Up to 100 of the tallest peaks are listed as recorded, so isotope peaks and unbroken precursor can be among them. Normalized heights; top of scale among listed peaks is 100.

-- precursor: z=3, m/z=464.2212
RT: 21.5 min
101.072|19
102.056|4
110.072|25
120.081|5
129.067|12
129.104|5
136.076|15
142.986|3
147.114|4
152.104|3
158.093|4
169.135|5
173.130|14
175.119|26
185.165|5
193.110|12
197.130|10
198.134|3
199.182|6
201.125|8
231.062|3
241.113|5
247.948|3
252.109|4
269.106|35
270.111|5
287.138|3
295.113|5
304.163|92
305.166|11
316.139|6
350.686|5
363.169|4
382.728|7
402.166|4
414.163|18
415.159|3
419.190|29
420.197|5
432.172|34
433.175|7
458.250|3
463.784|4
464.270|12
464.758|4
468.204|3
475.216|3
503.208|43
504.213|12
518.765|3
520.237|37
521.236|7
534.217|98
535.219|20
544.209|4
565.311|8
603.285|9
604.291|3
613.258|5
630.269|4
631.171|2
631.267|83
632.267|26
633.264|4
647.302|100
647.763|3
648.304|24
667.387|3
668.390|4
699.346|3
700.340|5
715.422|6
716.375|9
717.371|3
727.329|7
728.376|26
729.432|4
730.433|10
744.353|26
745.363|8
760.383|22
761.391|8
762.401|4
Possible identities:
1. HMYAQIIDDER, high, 99%
Mods: none; Error: +5.1 ppm; Share of listed intensity explained: 75%; Bond coverage: 9 of 10; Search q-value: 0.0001; Protein: Large ribosomal subunit protein uL18 (rplR, A0A1M6G9C2); Measured neutral mass: 1389.642 Da; Order not shown by the fragments: H1-M2
Identified fragments:
101.072 Q immonium
102.056 E immonium
110.072 H immonium
136.076 Y immonium
158.093 y1-NH3
175.119 y1
231.062 internal DD
241.113 a2
252.109 b4++
269.106 b2
270.111 b2 13C
287.138 y2-NH3
295.113 internal MY
304.163 y2
305.166 y2 13C
316.139 b5++
363.169 internal YAQ
402.166 y3-NH3
414.163 b3-H2O
419.190 y3
420.197 y3 13C
432.172 b3
433.175 b3 13C
475.216 a4
503.208 b4
504.213 b4 13C
534.217 y4
535.219 y4 13C
613.258 b5-H2O
630.269 y5-NH3
631.267 b5
632.267 b5 13C
647.302 y5
648.304 y5 13C
727.329 b6-NH3
744.353 b6
745.363 b6 13C
760.383 y6
761.391 y6 13C
762.401 y6 13C2

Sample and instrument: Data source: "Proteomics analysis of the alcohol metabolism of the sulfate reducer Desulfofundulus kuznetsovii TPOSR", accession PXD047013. The biological material was derived from Desulfofundulus sp. TPOSR. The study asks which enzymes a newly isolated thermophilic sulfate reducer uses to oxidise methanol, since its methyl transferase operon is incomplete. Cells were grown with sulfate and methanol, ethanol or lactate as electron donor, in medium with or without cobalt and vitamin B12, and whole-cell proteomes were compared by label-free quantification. Recorded for this sample: strain: TPOSR (DSM 110707); genome: GCF_011393055.1; material: cells; treatment: lactate (20 mM) as electron donor; time: mid-exponential phase. The peptides come from proteins digested with trypsin. Measured on Orbitrap Exploris 480 (HCD).